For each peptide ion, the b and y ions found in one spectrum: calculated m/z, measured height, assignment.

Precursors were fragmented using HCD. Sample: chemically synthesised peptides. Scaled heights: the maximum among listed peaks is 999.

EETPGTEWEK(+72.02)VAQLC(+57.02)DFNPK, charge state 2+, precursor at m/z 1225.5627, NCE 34
<pre>
• 147.113|184 y1
• 244.166|999 y2
• 259.092|106 b2
• 358.208|389 y3
• 505.277|337 y4
• 514.214|71 b5
• 620.304|182 y5
</pre>

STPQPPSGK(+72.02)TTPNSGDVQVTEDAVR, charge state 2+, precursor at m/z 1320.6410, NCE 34
<pre>
• 175.119|98 y1
• 189.087|14 b2
• 345.224|163 y3
• 460.251|60 y4
• 690.342|96 y6
• 743.860|25 y14++
• 789.410|46 y7
• 917.469|46 y8
• 952.473|25 b9
• 1016.537|115 y9
• 1065.519|61 y20++
• 1114.046|999 y21++
• 1188.585|54 y11
• 1226.601|30 y23++
• 1275.618|33 y12
• 1389.661|22 y13
• 1486.713|352 y14
• 1587.761|73 y15
• 1688.809|87 y16
</pre>

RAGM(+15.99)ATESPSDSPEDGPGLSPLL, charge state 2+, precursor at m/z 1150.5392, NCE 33
<pre>
• 245.186|361 y2
• 342.239|999 y3
• 429.271|509 y4
• 696.429|284 y7
• 733.330|312 b7
• 753.451|273 y8
• 820.362|617 b8
• 879.865|141 b18++
• 1004.447|165 b10
• 1119.474|902 b11
• 1206.505|706 b12
• 1432.601|132 b14
• 1547.628|430 b15
• 1604.649|249 b16
</pre>

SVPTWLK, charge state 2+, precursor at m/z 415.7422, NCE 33
<pre>
• 147.113|492 y1
• 187.108|457 b2
• 260.197|625 y2
• 284.160|24 b3
• 322.692|770 y5++
• 446.276|602 y3
• 547.324|853 y4
• 644.377|999 y5
</pre>

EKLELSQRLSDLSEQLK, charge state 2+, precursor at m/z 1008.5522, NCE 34
<pre>
• 147.113|36 y1
• 258.145|437 b2
• 260.197|153 y2
• 371.229|999 b3
• 388.255|177 y3
• 500.271|187 b4
• 517.298|27 y4
• 613.356|33 b5
• 700.388|115 b6
• 1316.717|166 y11
• 1645.875|76 y14
</pre>

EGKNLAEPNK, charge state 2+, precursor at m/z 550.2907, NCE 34
<pre>
• 147.113|943 y1
• 187.071|109 b2
• 315.166|436 b3
• 358.208|512 y3
• 393.211|83 y7++
• 429.209|727 b4
• 542.293|596 b5
• 613.330|999 b6
• 671.372|379 y6
</pre>

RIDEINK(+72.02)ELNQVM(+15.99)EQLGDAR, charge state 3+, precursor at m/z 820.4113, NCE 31
<pre>
• 175.119|845 y1
• 181.095|67 y3++
• 246.156|999 y2
• 266.148|19 y5++
• 270.192|38 b2
• 314.177|75 b5++
• 361.183|145 y3
• 371.198|87 b6++
• 385.219|132 b3
• 418.204|579 y4
• 468.216|222 y8++
• 471.256|754 b7++
• 514.262|339 b4
• 517.750|64 y9++
• 531.289|376 y5
• 535.777|104 b8++
• 592.320|241 b9++
• 627.346|609 b5
• 659.347|190 y6
• 713.370|346 b11++
• 741.389|866 b6
• 762.904|54 b12++
• 788.390|600 y7
• 836.422|65 b13++
• 935.425|785 y8
• 941.505|400 b7
• 1021.515|27 b16++
• 1034.494|264 y9
• 1050.026|56 b17++
• 1070.548|635 b8
• 1183.632|398 b9
• 1276.595|227 y11
• 1297.675|240 b10
• 1389.679|37 y12
• 1425.733|122 b11
• 1518.722|21 y13
• 1524.802|133 b12
</pre>

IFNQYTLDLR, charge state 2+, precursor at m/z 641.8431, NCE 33
<pre>
• 175.119|583 y1
• 261.160|314 b2
• 288.203|999 y2
• 375.203|46 b3
• 403.230|51 y3
• 503.261|86 b4
• 516.314|106 y4
• 617.362|238 y5
• 780.425|574 y6
• 908.484|201 y7
• 1022.527|522 y8
• 1169.595|121 y9
</pre>

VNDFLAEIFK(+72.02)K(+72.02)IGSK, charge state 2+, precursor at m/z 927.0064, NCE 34
<pre>
• 147.113|440 y1
• 214.119|444 b2
• 291.166|502 y3
• 329.146|999 b3
• 404.250|244 y4
• 476.214|163 b4
• 476.279|985 y7++
• 604.366|458 y5
• 660.335|159 b6
• 804.483|414 y6
• 951.551|561 y7
• 1064.635|438 y8
• 1193.678|427 y9
• 1264.715|958 y10
• 1377.799|328 y11
</pre>

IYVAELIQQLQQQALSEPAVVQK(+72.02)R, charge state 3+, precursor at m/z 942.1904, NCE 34
<pre>
• 175.119|999 y1
• 277.155|105 b2
• 376.223|63 b3
• 435.264|65 y7++
• 543.301|76 y9++
• 576.303|84 b5
• 602.362|147 y4
• 689.387|94 b6
• 701.430|99 y5
• 802.471|528 b7
• 869.520|707 y7
• 998.563|70 y8
• 1085.595|317 y9
• 1189.656|70 y20++
• 1198.679|157 y10
• 1269.716|133 y11
• 1325.726|73 b23++
</pre>

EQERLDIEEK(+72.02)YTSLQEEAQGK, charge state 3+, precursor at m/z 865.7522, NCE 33
<pre>
• 147.113|205 y1
• 204.134|470 y2
• 258.108|152 b2
• 332.193|312 y3
• 387.151|128 b3
• 403.230|353 y4
• 532.273|338 y5
• 543.252|81 b4
• 661.315|475 y6
• 671.828|79 b10++
• 753.360|337 b11++
• 771.363|673 b6
• 789.374|573 y7
• 803.883|84 b12++
• 884.447|313 b7
• 902.458|434 y8
• 989.490|667 y9
• 1013.490|301 b8
• 1090.537|716 y10
• 1142.532|999 b9
• 1253.601|482 y11
• 1342.649|533 b10
• 1453.717|80 y12
• 1505.712|152 b11
</pre>

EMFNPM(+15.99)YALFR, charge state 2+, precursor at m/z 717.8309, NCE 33
<pre>
• 175.119|350 y1
• 261.090|507 b2
• 322.187|150 y2
• 408.159|108 b3
• 408.707|21 y6++
• 435.271|158 y3
• 457.234|735 y7++
• 506.309|223 y4
• 514.255|18 y8++
• 522.202|15 b4
• 669.372|526 y5
• 816.407|151 y6
• 913.460|999 y7
• 1027.503|235 y8
• 1174.571|154 y9
</pre>

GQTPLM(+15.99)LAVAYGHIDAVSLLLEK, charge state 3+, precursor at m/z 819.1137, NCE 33
<pre>
• 147.113|321 y1
• 186.087|999 b2
• 276.155|167 y2
• 287.135|336 b3
• 389.239|238 y3
• 502.324|152 y4
• 615.408|73 y5
• 619.361|153 y11++
• 647.872|73 y12++
• 702.440|205 y6
• 729.404|54 y13++
• 764.922|145 y14++
• 801.508|75 y7
• 814.456|110 y15++
• 828.428|48 b8
• 849.975|219 y16++
• 872.545|75 y8
• 906.517|180 y17++
• 980.035|176 y18++
• 987.572|361 y9
• 1036.577|60 y19++
• 1085.103|173 y20++
• 1100.656|305 y10
• 1135.627|72 y21++
• 1237.715|128 y11
• 1294.737|227 y12
• 1457.800|201 y13
• 1528.837|254 y14
• 1627.905|130 y15
• 1698.943|62 y16
</pre>

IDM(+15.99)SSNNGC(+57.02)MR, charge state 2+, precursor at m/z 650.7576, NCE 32
<pre>
• 175.119|999 y1
• 229.118|933 b2
• 306.159|358 y2
• 376.154|423 b3
• 463.186|50 b4
• 523.212|326 y4
• 536.702|41 y9++
• 550.218|42 b5
• 835.325|147 b8
</pre>